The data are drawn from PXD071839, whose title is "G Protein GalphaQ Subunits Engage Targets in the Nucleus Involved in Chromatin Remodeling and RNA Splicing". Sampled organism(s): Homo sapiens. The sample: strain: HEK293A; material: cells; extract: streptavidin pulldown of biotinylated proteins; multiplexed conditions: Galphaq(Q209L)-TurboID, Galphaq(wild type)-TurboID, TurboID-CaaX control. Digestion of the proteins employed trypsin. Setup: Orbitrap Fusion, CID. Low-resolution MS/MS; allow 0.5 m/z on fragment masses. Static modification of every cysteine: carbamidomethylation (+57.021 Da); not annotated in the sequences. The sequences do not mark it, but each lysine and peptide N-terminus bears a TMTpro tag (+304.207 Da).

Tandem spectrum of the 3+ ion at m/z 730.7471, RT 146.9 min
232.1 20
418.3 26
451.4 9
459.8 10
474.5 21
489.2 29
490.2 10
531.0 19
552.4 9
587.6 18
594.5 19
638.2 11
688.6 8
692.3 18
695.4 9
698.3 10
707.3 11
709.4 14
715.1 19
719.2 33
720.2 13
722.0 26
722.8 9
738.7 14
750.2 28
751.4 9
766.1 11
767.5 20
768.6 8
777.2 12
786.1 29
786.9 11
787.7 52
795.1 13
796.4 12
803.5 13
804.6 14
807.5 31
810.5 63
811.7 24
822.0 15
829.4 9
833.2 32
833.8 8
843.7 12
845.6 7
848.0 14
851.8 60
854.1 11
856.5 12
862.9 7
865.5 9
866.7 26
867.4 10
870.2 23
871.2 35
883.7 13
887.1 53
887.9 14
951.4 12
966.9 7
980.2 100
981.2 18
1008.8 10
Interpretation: VSIAELAQASNSLIAWGR 90%
Monoisotopic mass: 2189.2129 Da
Precursor mass error: +3.0 ppm
Matched intensity: 30%
Bonds covered: 9 of 17
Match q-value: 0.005
Source protein: DDRGK domain-containing protein 1 (DDRGK1, Q96HY6)
Protein positions: 289-306
Organism: Homo sapiens
Order not fixed by the main ion series: V1-E5, L6-A9, N11-S12
Identified fragments: 232.1 (y(2)), 418.3 (y(3)), 489.2 (y(4)), 490.2 (y(4) 13C), 594.5 (b(9)++), 638.2 (b(10)++), 738.7 (b(12)++), 795.1 (b(13)++), 804.6 (b(5)), 851.8 (b(14)++), 887.1 (b(15)++), 980.2 (b(16)++), 1008.8 (b(17)++)